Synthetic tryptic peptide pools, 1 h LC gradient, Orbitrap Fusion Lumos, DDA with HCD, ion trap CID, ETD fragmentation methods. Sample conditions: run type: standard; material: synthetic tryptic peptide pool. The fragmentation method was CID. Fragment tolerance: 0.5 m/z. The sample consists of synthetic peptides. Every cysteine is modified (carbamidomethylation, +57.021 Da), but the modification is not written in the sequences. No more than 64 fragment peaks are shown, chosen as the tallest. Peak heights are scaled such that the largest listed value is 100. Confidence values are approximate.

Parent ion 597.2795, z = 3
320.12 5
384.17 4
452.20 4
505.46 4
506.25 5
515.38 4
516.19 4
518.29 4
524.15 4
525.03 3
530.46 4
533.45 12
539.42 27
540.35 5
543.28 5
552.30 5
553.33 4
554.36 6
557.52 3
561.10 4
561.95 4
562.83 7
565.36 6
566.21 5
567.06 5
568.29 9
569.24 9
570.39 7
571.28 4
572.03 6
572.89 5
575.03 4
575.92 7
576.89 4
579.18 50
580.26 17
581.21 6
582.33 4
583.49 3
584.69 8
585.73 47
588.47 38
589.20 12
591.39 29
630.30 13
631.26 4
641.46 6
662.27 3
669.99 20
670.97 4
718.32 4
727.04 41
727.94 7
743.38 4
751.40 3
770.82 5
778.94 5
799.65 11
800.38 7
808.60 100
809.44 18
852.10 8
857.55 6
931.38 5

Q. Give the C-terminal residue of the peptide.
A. K (lysine).

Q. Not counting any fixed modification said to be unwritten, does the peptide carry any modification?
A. None.

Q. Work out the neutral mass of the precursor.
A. The neutral mass is 1788.817 Da, from (m/z − 1.00728) × 3.

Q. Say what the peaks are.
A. y5+ = 543.28, y6+ = 630.30, y7+ = 743.38, y12++ = 669.99, y13++ = 727.04, y14++ = 808.60, y14+++ = 539.42, y15+++ = 568.29, y14-H2O++ = 799.65, y14-H2O+++ = 533.45, precursor-H2O+++ = 591.39, y6+ isotope = 631.26

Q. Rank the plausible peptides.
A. SSYNGLHQCLSATHSK (prob. 99%)

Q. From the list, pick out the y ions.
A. y5, y6, y7, y12, y13, y14 and y15.

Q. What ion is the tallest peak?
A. For m/z 808.60, the assignment is y14++: the last 14 residues (YNGLHQCLSATHSK), charge 2+.